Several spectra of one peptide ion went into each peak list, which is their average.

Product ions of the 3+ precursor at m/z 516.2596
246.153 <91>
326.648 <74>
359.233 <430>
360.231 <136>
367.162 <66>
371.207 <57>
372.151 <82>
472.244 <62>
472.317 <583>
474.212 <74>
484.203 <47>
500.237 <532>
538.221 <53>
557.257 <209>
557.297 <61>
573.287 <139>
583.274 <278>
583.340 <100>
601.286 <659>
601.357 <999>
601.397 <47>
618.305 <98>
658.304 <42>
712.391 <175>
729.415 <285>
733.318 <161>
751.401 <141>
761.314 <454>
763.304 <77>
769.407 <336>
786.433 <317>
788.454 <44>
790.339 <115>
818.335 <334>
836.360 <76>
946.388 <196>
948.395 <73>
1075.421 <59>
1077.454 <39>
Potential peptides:
1. VRDETC[Carbamidomethyl]GQELIAR, probability 0.99
Share of listed intensity explained: 84%
Cleavages seen: 8 of 12
Order not fixed by the main ion series: V1-E4, A12-R13
Peak annotations: 246.15 y(2); 359.23 y(3); 360.23 y(3) M+1; 372.15 b(6)-H2O++; 472.24 a(4); 472.32 y(4); 500.24 b(4); 538.22 b(9)++; 573.29 a(5); 583.27 b(5)-H2O; 583.34 y(5)-H2O; 601.29 b(5); 601.36 y(5); 712.39 y(6)-NH3; 729.42 y(6); 733.32 a(6); 761.31 b(6); 769.41 y(7)-NH3; 786.43 y(7); 790.34 a(7); 818.34 b(7); 946.39 b(8); 1075.42 b(9)

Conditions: Species of origin: Zea mays. Note that fragmentation was by CID.